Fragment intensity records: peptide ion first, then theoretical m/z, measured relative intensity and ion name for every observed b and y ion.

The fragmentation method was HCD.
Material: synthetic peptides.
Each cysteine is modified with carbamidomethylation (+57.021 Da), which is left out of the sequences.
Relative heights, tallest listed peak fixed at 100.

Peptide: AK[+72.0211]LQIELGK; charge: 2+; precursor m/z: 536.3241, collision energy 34
147.113	6	y(1)
204.134	26	y(2)
272.160	70	b(2)
317.218	31	y(3)
385.245	14	b(3)
446.261	23	y(4)
500.806	6	y(8)++
513.303	4	b(4)
559.345	28	y(5)
626.387	2	b(5)
687.404	33	y(6)
755.430	2	b(6)
800.488	100	y(7)
1000.604	4	y(8)

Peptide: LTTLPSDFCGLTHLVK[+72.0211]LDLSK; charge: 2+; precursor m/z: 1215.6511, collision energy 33
147.113	32	y(1)
215.139	53	b(2)
234.145	76	y(2)
316.187	66	b(3)
347.229	73	y(3)
429.271	25	b(4)
462.256	79	y(4)
575.340	66	y(5)
775.456	100	y(6)
874.524	65	y(7)
987.608	50	y(8)
1124.667	79	y(9)
1225.715	80	y(10)
1338.799	12	y(11)
1395.821	67	y(12)

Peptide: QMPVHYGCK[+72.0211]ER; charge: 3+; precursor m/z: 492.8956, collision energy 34
175.119	100	y(1)
260.106	7	b(2)
304.162	20	y(2)
361.169	4	y(5)++
504.278	23	y(3)
721.330	32	y(5)

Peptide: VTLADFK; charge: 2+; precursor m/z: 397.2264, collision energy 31
147.113	32	y(1)
201.123	100	b(2)
294.181	69	y(2)
297.168	8	y(5)++
314.207	4	b(3)
347.692	2	y(6)++
385.245	1	b(4)
409.208	20	y(3)
480.245	24	y(4)
593.329	90	y(5)
647.340	2	b(6)
694.377	74	y(6)

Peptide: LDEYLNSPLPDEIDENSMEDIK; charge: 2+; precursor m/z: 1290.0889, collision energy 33
147.113	22	y(1)
229.118	80	b(2)
260.197	27	y(2)
358.161	100	b(3)
521.224	66	b(4)
635.307	25	y(5)
836.382	34	y(7)
965.424	30	y(8)
1080.451	43	y(9)
1534.658	65	y(13)

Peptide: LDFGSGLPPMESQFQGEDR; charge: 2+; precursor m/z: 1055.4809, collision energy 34
175.119	10	y(1)
229.118	3	b(2)
290.146	4	y(2)
376.187	1	b(3)
433.208	2	b(4)
476.210	5	y(4)
520.240	4	b(5)
577.262	9	b(6)
604.269	4	y(5)
662.285	8	y(11)++
690.346	3	b(7)
710.812	47	y(12)++
751.337	5	y(6)
879.396	3	y(7)
966.428	12	y(8)
1095.470	8	y(9)
1226.511	7	y(10)
1323.563	19	y(11)
1420.616	100	y(12)
1533.700	2	y(13)
1590.722	3	y(14)
1677.754	2	y(15)
1734.775	1	y(16)

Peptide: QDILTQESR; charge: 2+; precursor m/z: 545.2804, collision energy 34
175.119	74	y(1)
244.093	40	b(2)
262.151	25	y(2)
310.654	2	y(5)++
357.177	19	b(3)
367.196	3	y(6)++
391.194	10	y(3)
470.261	3	b(4)
519.252	35	y(4)
620.300	100	y(5)
733.384	77	y(6)
846.468	45	y(7)
961.495	16	y(8)